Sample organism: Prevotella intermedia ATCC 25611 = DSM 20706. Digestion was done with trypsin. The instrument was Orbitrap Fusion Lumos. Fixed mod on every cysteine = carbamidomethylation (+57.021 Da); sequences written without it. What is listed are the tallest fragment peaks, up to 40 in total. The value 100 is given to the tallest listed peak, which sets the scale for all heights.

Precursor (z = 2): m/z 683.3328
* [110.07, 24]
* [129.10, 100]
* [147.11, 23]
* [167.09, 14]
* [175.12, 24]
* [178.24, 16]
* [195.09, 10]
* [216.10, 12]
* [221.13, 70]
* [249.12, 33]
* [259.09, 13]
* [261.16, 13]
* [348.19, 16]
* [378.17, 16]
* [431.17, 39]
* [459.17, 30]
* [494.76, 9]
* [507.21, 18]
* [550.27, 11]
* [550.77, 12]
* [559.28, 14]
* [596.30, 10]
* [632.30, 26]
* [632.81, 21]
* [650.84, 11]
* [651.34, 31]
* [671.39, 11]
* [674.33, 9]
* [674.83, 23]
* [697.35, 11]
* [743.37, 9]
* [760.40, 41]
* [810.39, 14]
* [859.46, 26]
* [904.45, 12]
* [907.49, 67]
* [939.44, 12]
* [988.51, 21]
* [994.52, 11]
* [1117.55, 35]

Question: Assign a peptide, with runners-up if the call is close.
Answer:
1. TFEEVKEEQAR (near certain, 99%)

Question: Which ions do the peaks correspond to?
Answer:
  221.13 a2
  760.40 y6
  1117.55 y9
  249.12 b2
  859.46 y7
  632.30 y5
  175.12 y1
  674.83 p-NH3^2
  632.81 y10^2
  988.51 y8
  507.21 b4
  378.17 b3
  559.28 y9^2
  259.09 int EE
  550.77 y9-H2O^2 M+1
  550.27 y9-H2O^2
  494.76 y8^2
  743.37 y6-NH3
  674.33 p-H2O^2

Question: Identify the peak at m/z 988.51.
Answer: The ion y8 gives the peak at m/z 988.51; it corresponds to the last 8 residues (EVKEEQAR), charge 1+.

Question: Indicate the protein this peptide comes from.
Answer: Small ribosomal subunit protein bS1 (hbp, Q8VUE2), residues 539 to 549; the same sequence is also encoded elsewhere (other genes: 3).